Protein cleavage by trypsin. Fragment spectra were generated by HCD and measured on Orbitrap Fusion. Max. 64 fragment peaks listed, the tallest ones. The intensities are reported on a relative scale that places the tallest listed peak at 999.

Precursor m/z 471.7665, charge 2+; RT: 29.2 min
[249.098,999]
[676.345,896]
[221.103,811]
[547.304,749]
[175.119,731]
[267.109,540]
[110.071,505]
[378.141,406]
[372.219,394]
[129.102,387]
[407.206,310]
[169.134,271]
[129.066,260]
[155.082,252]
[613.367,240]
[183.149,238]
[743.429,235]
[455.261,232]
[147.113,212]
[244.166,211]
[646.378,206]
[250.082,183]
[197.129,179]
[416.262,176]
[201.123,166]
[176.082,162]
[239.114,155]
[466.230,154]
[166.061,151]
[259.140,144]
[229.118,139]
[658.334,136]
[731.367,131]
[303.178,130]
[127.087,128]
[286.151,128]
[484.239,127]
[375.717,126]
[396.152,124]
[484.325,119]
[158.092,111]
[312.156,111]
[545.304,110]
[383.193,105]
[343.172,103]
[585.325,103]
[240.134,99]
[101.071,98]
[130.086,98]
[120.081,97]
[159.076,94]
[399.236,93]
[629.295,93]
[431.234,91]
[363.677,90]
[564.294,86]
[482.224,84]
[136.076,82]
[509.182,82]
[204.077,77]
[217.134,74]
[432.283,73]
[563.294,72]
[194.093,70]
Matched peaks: 547.304 [y(5)], 372.219 [y(7)^2], 129.102 [y(1)-H2O], 129.066 [b(2)], 743.429 [y(7)], 147.113 [y(1)], 646.378 [y(6)], 101.071 [a(2)], 130.086 [y(1)-NH3], 432.283 [y(4)]
Best candidate: AGAPVDATIK
Confidence: almost certain, 99%
Other candidates: none
Formula: C41H71N11O14; Calculated mass: 941.5182 Da; Error: +0.3 ppm; Share of listed intensity explained: 19%; Backbone bonds with an ion: 6 of 9; Order not fixed by the main ion series: A1-G2, A7-I9